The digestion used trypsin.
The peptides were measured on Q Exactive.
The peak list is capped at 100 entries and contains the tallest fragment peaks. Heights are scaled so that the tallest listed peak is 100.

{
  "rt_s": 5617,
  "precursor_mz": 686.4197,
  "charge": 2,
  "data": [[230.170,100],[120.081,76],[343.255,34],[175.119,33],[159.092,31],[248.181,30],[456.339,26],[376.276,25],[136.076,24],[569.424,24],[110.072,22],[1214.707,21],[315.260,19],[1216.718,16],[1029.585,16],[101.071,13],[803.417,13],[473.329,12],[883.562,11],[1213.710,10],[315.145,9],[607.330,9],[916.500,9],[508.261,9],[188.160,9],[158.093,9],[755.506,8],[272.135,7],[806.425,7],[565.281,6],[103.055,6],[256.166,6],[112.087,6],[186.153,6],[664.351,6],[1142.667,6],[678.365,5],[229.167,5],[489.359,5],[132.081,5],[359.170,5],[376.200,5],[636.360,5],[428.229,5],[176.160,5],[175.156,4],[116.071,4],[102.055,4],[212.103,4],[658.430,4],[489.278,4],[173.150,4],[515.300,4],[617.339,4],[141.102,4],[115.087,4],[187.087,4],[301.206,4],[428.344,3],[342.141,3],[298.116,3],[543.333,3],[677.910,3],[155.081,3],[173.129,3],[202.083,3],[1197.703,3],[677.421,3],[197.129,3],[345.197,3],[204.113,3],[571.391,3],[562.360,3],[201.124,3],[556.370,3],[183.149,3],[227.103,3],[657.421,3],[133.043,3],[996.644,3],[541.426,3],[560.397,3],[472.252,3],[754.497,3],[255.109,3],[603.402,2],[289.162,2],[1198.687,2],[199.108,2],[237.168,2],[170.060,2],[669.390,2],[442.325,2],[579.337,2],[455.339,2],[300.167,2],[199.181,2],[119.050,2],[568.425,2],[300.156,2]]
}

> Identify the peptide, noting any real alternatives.
#1 (tmt)-LLIWQISNR | 99%

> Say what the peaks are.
[(175.119, "y1 +R"), (289.162, "y2 +N"), (489.278, "y4 +IS"), (617.339, "y5 +Q"), (803.417, "y6 +W"), (916.500, "y7 +I"), (1029.585, "y8 +L"), (515.300, "y8²⁺"), (343.255, "b1 +(tmt)-L"), (456.339, "b2 +L"), (569.424, "b3 +I"), (755.506, "b4 +W"), (883.562, "b5 +Q"), (996.644, "b6 +I"), (158.093, "y1-NH3"), (272.135, "y2-NH3"), (359.170, "y3-NH3"), (472.252, "y4-NH3"), (300.167, "y5-H2O²⁺"), (315.260, "a1"), (428.344, "a2"), (541.426, "a3"), (677.421, "p-H2O²⁺"), (677.910, "p-NH3²⁺"), (428.229, "internal IWQ"), (101.071, "Q immonium"), (112.087, "R-NH3 immonium"), (159.092, "W immonium"), (230.170, "intact tag")]

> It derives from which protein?
IGK protein (IGK, Q05B55), residues 71 to 79.

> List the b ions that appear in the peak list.
b1, b2, b3, b4, b5 and b6.

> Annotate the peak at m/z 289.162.
The m/z 289.162 peak is y2, meaning the last 2 residues (NR), charge 1+.

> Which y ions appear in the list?
y1, y2, y4, y5, y6, y7 and y8.